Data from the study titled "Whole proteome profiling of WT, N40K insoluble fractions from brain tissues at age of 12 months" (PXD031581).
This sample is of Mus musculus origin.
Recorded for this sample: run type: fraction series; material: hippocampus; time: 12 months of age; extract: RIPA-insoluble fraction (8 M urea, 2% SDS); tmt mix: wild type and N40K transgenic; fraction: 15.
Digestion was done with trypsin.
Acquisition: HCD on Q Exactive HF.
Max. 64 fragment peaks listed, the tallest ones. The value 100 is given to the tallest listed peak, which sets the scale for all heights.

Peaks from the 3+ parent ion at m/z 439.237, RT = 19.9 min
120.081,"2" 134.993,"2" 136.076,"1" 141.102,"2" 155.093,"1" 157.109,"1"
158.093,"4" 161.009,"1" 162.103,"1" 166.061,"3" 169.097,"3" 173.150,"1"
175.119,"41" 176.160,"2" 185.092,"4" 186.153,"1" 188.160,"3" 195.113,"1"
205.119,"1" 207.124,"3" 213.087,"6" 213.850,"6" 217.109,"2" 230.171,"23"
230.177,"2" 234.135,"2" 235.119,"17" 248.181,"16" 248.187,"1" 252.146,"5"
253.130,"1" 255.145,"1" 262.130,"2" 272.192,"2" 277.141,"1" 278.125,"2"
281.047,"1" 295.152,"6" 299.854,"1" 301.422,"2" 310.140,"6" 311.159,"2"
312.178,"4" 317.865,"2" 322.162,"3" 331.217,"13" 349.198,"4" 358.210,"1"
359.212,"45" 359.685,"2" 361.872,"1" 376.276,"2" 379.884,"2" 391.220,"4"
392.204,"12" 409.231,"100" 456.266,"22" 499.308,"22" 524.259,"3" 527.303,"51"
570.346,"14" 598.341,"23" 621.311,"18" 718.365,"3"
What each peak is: y1 +R = 175.119, y2 +H = 312.178, y3 +P = 409.231, y3^2 = 205.119, y4 +D = 524.259, y5 +P = 621.311, y5^2 = 311.159, y6 +P = 718.365, y6^2 = 359.685, b1 +(tmt)-E = 359.212, b2 +P = 456.266, b3 +A = 527.303, b4 +A = 598.341, y1-H2O = 157.109, y1-NH3 = 158.093, y2-NH3 = 295.152, y3-H2O = 391.220, y3-NH3 = 392.204, a1 = 331.217, a3 = 499.308, a4 = 570.346, internal PA-CO = 141.102, internal PA = 169.097, internal PD-CO = 185.092, internal PP = 195.113, internal PH-CO = 207.124, internal PD = 213.087, internal PH = 235.119, internal PPD = 310.140, whole tag = 230.171
Proposed sequence: (tmt)-EPAAPPDPHR
Match confidence: high, 99%
Calculated mass: 1314.6883 Da
Explained intensity: 85%
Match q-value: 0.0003
Measured neutral mass: 1314.689 Da